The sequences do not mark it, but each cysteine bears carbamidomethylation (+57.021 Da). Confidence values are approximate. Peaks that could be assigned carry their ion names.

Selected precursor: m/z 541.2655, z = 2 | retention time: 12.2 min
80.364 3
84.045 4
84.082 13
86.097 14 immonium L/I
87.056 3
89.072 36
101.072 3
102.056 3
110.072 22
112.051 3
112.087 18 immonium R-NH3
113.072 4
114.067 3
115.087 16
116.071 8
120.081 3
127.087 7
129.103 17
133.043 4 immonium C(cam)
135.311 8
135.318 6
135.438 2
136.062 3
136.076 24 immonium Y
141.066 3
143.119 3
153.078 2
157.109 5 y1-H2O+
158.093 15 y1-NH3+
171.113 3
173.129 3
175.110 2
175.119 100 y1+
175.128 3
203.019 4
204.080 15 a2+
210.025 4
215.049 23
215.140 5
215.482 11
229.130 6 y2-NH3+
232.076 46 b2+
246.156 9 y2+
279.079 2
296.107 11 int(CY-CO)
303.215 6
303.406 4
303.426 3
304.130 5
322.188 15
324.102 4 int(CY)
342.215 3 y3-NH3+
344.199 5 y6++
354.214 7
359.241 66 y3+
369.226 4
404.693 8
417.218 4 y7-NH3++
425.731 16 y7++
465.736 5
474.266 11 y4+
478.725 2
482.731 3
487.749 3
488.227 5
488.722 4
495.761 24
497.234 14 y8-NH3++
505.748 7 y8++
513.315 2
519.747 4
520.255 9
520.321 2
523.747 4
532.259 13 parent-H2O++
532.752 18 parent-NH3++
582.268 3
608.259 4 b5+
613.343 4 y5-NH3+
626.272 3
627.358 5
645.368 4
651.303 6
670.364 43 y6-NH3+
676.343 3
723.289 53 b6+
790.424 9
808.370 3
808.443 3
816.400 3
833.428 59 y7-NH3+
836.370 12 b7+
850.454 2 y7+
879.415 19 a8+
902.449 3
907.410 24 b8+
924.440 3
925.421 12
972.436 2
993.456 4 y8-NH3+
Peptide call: ACYGRDLAR
Posterior probability: 99%
Monoisotopic mass: 1080.5135 Da
Backbone bonds with an ion: 7 of 8
From protein: DNA-directed RNA polymerase subunit beta' (rpoC, A0A0S4KU45)
Location: 879-887
Protein's organism: Candidatus Nitrospira
Order not fixed by the main ion series: G4-R5

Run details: The sample was obtained from Candidatus Nitrospira inopinata. Digestion protease: trypsin. Acquisition: HCD on Q Exactive HF.